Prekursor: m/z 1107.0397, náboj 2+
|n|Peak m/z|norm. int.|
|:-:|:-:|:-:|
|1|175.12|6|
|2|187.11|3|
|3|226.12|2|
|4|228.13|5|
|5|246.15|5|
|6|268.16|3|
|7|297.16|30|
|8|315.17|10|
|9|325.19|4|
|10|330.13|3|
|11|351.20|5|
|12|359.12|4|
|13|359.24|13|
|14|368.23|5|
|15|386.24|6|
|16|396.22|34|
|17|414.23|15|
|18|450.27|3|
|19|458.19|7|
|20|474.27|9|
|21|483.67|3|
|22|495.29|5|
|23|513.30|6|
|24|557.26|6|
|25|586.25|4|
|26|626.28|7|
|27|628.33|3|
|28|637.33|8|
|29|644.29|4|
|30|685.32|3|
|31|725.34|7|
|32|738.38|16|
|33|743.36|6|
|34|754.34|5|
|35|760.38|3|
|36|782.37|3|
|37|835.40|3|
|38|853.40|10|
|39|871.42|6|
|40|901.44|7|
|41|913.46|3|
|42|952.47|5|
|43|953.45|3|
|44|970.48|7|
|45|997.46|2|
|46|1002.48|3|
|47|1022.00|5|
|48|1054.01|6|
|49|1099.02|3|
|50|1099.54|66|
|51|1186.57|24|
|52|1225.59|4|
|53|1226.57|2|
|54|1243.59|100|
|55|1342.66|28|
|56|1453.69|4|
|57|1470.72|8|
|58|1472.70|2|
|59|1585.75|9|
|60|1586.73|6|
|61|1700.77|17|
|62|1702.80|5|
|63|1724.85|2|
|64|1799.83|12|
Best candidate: GAVSVVDDQVGSPTYTYDLAR
Confidence in the match: 0.99
Not ruled out: nothing close
Mods: none; Matched intensity: 85%; Bond coverage: 18 of 20; Order taken from the database: G1-V3
Fragment annotation: 175.12 -> y1, 246.15 -> y2, 359.24 -> y3, 474.27 -> y4, 637.33 -> y5, 738.38 -> y6, 901.44 -> y7, 1002.48 -> y8, 1099.54 -> y9, 1186.57 -> y10, 1243.59 -> y11, 1342.66 -> y12, 1470.72 -> y13, 1585.75 -> y14, 1700.77 -> y15, 1799.83 -> y16, 228.13 -> b3, 315.17 -> b4, 414.23 -> b5, 513.30 -> b6, 628.33 -> b7, 743.36 -> b8, 871.42 -> b9, 970.48 -> b10, 1225.59 -> y11-18, 1226.57 -> y11-17, 1453.69 -> y13-17, 297.16 -> b4-18, 396.22 -> b5-18, 495.29 -> b6-18, 725.34 -> b8-18, 853.40 -> b9-18, 952.47 -> b10-18, 953.45 -> b10-17, 386.24 -> a5, 187.11 -> int. VS, 330.13 -> int. VDD, 359.12 -> int. DDQ, 458.19 -> int. VDDQ, 626.28 -> int. PTYTY

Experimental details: Recorded for this sample: material: cell lysate; treatment: vehicle (DMSO); time: 4 h. The enzyme used for digestion was trypsin. Acquired on Orbitrap Fusion.